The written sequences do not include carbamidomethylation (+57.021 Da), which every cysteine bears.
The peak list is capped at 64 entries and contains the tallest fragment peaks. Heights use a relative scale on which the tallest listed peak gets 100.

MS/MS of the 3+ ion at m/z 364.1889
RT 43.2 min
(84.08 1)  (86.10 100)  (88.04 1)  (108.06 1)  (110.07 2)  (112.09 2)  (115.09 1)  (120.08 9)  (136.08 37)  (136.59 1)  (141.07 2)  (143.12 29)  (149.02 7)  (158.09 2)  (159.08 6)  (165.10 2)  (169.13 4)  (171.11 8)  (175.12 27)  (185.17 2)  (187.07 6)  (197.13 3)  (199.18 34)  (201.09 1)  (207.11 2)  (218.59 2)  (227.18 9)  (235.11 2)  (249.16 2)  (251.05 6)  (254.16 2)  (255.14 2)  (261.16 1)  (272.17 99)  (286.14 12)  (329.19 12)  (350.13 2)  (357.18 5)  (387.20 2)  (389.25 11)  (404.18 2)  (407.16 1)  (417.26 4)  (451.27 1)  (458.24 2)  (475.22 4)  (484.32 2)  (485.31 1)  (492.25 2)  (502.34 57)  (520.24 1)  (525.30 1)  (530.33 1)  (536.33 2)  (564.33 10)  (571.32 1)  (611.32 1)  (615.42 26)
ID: GLDAYLADPR, probability 0.99
PTMs: none
Monoisotopic mass: 1089.5455 Da
Precursor error: -0.6 ppm
Protein match: Glutathionylspermidine synthase pre-ATP-grasp-like domain-containing protein (FRAAL4660, Q0RGT4)
Protein positions: 218-227
Precursor neutral mass: 1089.545 Da
Annotation:
- y1, 175.12
- y2, 272.17
- y2++, 136.59
- y3, 387.20
- y4, 458.24
- y5, 571.32
- b2, 171.11
- b3, 286.14
- b4, 357.18
- b5, 520.24
- y1-NH3, 158.09
- y2-H2O, 254.16
- y2-NH3, 255.14
- a2, 143.12
- a5, 492.25
- int. DA-CO, 159.08
- int. DA, 187.07
- int. AY-CO, 207.11
- int. AY, 235.11
- int. DAY, 350.13
- immonium L/I, 86.10
- immonium D, 88.04
- immonium R-NH3, 112.09
- immonium Y, 136.08

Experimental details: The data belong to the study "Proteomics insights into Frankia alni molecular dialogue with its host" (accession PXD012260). The origin of the sample is Frankia alni ACN14a. Peptides were generated by digestion with trypsin. For these measurements the instrument was Q Exactive.